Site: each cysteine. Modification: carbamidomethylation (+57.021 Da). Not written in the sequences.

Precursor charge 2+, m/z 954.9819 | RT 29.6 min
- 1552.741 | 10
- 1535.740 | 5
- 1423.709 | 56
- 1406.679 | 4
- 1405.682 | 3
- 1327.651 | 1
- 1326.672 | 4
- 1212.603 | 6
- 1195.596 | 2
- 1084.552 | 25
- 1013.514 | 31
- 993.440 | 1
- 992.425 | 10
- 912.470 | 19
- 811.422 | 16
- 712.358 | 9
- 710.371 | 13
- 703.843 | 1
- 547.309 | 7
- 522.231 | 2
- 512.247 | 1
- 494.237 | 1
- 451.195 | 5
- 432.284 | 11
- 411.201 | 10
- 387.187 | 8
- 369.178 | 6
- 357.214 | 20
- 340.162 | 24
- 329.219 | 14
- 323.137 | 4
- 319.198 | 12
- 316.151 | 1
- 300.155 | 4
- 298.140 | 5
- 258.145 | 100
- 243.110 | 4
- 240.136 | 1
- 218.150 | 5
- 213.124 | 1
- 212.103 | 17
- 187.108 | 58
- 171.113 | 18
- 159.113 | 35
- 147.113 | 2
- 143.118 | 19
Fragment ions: 258.145: b3 | 187.108: b2 | 1423.709: y13 | 159.113: a2 | 1013.514: y9 | 1084.552: y10 | 340.162: internal PNQ | 357.214: b4 | 912.470: y8 | 143.118: internal VA-CO | 171.113: internal VA | 212.103: internal PN | 811.422: y7 | 329.219: a4 | 710.371: y6 | 319.198: y3 | 432.284: y4 | 1552.741: y14 | 411.201: internal PNQA | 712.358: y13^2+ | 547.309: y5 | 1212.603: y11 | 218.150: y2 | 243.110: internal NQ | 1406.679: y13-NH3 | 300.155: internal AVE | 1405.682: y13-H2O | 1195.596: y11-NH3 | 147.113: y1 | 512.247: internal PNQAT | 703.843: y13-NH3^2+ | 240.136: b3-H2O
First choice: SVAVEPNQATTTYDLTAK
Assignment confidence: 0.99
Runners-up: -
Molecular formula: C82H133N21O31
Monoisotopic mass: 1907.9476 Da
Mass error: +0.8 ppm
Explained intensity: 91%
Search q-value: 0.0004
Neutral mass: 1907.949 Da

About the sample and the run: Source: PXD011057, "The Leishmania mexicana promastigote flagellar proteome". Sample organism: Leishmania mexicana MHOM/GT/2001/U1103. Sample details: run type: fraction series; time: promastigote stage; material: deflagellated cell bodies; extract: detergent-soluble (1% octylglucoside supernatant); fraction: gel slice 3. The digest was prepared with trypsin. Measured on Q Exactive.